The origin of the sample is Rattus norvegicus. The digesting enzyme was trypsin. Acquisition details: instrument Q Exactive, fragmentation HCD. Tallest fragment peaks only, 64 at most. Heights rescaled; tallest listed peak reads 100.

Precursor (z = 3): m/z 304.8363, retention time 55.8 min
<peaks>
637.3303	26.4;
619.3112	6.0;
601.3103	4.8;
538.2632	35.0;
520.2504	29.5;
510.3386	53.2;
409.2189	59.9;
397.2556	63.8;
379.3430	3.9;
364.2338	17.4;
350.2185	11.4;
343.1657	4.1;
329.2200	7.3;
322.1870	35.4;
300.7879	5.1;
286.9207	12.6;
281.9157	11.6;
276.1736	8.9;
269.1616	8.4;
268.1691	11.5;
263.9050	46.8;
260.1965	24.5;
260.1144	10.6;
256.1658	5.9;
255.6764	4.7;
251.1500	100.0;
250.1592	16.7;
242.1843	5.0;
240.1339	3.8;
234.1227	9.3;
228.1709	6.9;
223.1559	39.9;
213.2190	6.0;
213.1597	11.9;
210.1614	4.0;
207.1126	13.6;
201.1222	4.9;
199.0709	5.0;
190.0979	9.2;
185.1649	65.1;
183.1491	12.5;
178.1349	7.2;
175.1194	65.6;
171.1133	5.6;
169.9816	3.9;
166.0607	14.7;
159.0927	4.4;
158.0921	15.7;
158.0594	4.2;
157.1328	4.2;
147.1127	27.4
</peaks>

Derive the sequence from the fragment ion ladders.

Since the precursor at m/z 304.8363 has charge 3+, its neutral mass is 911.487 Da.

With water plus a proton (19.018) as the starting point, the y ladder from the C-terminus reads:
y1 175.1194: +156.1016 = R
y2 322.1870: +147.0676 = F
y3 409.2189: +87.0319 = S
y4 538.2632: +129.0443 = E
y5 637.3303: +99.0671 = V
Delta (MH+ - last y): 275.16 = a gap consistent with F + K

Result: (275.16 Da)VESFR, incomplete where a mass is shown.

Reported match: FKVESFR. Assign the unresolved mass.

- FK: calculated 275.163, observed 275.16
Total: 911.487 Da calculated, 911.487 Da from the precursor.

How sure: 0.98
Annotation: y1 at 175.12 | y2 at 322.19 | y3 at 409.22 | y4 at 538.26 | y5 at 637.33 | b2 at 276.17 | y1-NH3 at 158.09 | y4-H2O at 520.25